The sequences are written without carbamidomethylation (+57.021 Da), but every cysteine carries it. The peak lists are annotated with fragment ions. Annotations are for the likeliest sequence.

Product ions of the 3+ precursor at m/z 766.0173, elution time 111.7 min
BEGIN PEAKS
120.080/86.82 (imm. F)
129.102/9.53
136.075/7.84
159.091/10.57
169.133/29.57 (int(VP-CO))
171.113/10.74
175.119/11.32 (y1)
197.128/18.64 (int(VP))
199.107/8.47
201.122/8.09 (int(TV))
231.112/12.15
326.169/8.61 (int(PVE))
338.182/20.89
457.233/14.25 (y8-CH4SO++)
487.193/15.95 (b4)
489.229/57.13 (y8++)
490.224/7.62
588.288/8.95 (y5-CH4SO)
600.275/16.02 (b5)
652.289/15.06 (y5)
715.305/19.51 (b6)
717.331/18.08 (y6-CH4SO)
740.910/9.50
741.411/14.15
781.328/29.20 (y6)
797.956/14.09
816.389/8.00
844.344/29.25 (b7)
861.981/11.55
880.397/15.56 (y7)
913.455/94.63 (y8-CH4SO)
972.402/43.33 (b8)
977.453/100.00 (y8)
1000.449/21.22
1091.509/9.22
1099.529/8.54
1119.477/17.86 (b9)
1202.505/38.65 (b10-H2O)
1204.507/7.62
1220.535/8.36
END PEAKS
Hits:
  DSFHLDEQFTVPVEMM(ox)QAR - tentative
  DSFHLDEQFTVPVEM(ox)MQAR - tentative
The site of the modification is ambiguous.
Protein match: Alpha-2-antiplasmin (SERPINF2, P08697)
Location: 253-271
Precursor neutral mass: 2295.030 Da

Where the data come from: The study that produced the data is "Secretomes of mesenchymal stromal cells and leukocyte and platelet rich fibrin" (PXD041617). Derived from Homo sapiens. The sample: material: L-PRF conditioned medium; extract: conditioned medium, 3 kDa ultrafiltration. Protease: trypsin. Acquisition: HCD on LTQ Orbitrap Elite.